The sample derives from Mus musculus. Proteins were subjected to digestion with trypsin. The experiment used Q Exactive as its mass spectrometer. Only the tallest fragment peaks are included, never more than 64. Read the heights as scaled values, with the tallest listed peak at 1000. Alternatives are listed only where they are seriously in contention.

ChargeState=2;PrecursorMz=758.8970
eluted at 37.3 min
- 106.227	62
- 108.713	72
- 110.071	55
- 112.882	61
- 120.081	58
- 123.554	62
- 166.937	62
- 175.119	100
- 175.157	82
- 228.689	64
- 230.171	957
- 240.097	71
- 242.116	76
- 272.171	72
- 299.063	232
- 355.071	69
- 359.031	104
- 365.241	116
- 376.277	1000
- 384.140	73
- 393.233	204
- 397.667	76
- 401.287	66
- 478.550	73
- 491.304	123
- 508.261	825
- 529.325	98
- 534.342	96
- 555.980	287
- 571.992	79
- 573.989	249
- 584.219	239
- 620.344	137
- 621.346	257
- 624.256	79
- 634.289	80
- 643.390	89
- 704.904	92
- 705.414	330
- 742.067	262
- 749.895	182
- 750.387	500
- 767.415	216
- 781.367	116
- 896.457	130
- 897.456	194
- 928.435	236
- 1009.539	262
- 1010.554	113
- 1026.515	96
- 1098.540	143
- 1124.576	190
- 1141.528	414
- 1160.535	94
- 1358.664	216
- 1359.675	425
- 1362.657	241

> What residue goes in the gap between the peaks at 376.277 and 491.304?
Spacing 115.027 -> aspartate (D), residue mass 115.027.

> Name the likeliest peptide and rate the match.
(tmt)-YDIEFEDK(tmt)
Chance of being right: 99%
Could also be: none in contention

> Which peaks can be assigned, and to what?
| m/z | ion |
|---|---|
| 120.081 | imm F |
| 230.171 | intact tag |
| 365.241 | a1 |
| 376.277 | y1 |
| 393.233 | b1 |
| 491.304 | y2 |
| 508.261 | b2 |
| 620.344 | y3 |
| 621.346 | b3 |
| 749.895 | parent-H2O^2 |
| 750.387 | b4 |
| 767.415 | y4 |
| 896.457 | y5 |
| 897.456 | b5 |
| 1009.539 | y6 |
| 1124.576 | y7 |
| 1141.528 | b7 |

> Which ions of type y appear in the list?
y1, y2, y3, y4, y5, y6 and y7.

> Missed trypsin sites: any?
It has none.

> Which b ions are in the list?
b1, b2, b3, b4, b5 and b7.